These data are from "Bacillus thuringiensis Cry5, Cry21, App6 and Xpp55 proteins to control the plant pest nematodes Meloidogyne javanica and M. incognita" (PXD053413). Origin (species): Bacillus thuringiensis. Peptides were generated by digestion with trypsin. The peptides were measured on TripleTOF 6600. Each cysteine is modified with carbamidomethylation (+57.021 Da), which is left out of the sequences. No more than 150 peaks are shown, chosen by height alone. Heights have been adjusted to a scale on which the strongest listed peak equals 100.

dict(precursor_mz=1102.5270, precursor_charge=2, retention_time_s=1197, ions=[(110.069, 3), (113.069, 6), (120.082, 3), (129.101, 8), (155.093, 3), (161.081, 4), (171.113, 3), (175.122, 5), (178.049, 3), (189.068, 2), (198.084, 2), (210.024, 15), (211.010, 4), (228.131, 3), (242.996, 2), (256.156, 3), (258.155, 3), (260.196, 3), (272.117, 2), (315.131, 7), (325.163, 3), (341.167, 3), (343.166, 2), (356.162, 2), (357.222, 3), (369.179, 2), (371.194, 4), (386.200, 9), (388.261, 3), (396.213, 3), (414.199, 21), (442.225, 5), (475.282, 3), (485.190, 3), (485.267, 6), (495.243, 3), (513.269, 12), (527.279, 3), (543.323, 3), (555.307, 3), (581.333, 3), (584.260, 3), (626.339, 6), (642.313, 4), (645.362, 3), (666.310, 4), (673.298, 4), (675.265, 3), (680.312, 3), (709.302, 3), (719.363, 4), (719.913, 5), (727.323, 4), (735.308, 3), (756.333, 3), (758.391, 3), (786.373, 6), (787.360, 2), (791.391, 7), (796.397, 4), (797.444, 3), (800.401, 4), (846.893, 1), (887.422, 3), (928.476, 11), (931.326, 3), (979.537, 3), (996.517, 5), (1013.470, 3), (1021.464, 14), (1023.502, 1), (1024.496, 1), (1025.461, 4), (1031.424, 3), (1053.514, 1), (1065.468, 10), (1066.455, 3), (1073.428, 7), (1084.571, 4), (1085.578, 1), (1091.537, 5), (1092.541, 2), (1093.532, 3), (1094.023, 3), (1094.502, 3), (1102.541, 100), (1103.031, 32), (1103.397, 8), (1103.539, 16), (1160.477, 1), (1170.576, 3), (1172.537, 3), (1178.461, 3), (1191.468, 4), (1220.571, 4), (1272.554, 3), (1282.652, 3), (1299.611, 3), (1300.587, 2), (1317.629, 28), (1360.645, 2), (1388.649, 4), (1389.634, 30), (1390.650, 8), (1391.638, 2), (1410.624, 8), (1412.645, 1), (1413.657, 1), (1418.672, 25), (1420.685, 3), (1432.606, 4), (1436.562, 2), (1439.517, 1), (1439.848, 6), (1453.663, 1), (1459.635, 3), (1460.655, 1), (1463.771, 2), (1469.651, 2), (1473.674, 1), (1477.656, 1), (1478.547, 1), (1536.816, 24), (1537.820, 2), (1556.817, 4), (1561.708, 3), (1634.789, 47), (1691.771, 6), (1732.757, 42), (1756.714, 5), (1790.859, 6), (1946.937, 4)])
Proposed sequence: AADGVVLCTPEYHNAMSGALK
Probability: 0.99
Modified residues: only the fixed ones
Elemental formula: C94H150N26O31S2
Theoretical neutral mass: 2203.0402 Da
Error: -0.3 ppm
Intensity explained: 24%
Ion assignments:
- 110.069: Imm-H
- 129.101: y1-18
- 260.196: y2
- 315.131: b4
- 371.194: internal DGVV
- 386.200: a5
- 388.261: y4
- 414.199: b5
- 475.282: y5
- 513.269: b6
- 626.339: b7
- 758.391: a8
- 786.373: b8
- 887.422: b9
- 928.476: y9
- 1091.537: y10
- 1092.541: y10+i
- 1093.532: precursor-18^2
- 1220.571: y11
- 1299.611: y12-18
- 1300.587: y12-17
- 1317.629: y12
- 1413.657: b13
- 1418.672: y13
- 1561.708: y14-17
- 1691.771: y15
- 1790.859: y16
- 1946.937: y18